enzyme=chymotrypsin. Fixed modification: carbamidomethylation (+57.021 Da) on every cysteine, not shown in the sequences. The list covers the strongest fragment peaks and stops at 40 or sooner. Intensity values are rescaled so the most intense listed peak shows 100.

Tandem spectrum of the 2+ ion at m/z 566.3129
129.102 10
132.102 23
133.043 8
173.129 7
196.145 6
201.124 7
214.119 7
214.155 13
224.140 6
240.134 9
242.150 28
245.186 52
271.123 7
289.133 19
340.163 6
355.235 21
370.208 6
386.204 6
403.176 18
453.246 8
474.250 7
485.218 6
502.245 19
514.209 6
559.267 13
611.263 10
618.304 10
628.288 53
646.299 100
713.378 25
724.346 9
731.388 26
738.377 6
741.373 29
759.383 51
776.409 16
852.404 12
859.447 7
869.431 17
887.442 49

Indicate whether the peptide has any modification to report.
The answer is no.

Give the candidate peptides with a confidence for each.
CKNVGSIQLL
Estimated confidence: secure, 99%
Lower-ranked matches: none found

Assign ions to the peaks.
b6+ at 646.299; b6-H2O+ at 628.288; y2+ at 245.186; b7+ at 759.383; b8+ at 887.442; b7-H2O+ at 741.373; internal-IQ at 242.150; a7+ at 731.388; y1+ at 132.102; y3-H2O+ at 355.235; b4+ at 502.245; b2+ at 289.133; b3+ at 403.176; b8-H2O+ at 869.431; b5+ at 559.267; internal-IQ-CO at 214.155; a6+ at 618.304; a1+ at 133.043; a4+ at 474.250; a8+ at 859.447; internal-SI-CO at 173.129; b2-H2O+ at 271.123; internal-NV at 214.119; internal-SI at 201.124; b4-NH3+ at 485.218; internal-GSIQ at 386.204

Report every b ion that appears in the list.
b2, b3, b4, b5, b6, b7 and b8.

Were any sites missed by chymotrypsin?
Yes, 1: after L9.